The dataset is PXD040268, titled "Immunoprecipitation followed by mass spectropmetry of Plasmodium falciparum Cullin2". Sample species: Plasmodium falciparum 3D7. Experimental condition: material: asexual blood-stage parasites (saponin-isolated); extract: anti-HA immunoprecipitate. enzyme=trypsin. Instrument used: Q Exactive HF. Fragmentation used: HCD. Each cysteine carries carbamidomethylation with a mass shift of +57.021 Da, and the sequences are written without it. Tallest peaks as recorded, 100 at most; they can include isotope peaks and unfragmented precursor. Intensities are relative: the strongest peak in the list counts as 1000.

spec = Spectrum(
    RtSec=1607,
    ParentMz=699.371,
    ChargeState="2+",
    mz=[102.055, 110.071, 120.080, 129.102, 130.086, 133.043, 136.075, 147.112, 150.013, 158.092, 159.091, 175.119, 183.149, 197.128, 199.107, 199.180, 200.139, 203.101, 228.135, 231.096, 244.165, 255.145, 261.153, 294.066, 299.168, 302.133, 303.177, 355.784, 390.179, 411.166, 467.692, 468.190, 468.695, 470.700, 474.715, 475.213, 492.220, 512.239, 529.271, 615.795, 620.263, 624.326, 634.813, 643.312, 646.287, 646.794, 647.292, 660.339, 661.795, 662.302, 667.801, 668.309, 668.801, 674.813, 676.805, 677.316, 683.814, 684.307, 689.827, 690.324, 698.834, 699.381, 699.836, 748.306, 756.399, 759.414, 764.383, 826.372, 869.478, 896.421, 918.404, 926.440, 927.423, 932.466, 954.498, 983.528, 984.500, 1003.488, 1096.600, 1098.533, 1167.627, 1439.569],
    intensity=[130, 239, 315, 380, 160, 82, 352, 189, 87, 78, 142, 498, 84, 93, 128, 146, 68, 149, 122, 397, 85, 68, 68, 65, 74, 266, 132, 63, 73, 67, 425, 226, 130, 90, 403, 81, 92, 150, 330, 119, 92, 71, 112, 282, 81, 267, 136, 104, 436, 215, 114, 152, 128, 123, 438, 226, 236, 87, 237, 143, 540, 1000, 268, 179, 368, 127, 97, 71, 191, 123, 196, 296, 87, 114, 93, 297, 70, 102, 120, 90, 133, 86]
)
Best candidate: TEALNLINPEQR
Match probability: 99%
Could also be: none
Share of listed intensity explained: 24%; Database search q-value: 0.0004; From protein: 60S ribosomal protein L13, putative (PF3D7_1004000, Q8IJZ7); Location: 182-193; Protein's organism: Plasmodium falciparum
Matched peaks: immonium E (102.055), y1-NH3 (158.092), y1 (175.119), a2 (203.101), b2 (231.096), b3 (302.133), y2 (303.177), b5-NH3 (512.239), b5 (529.271), b6-H2O (624.326), y5 (643.312), y6 (756.399), b8 (869.478), y8 (983.528), y9 (1096.600), y10 (1167.627)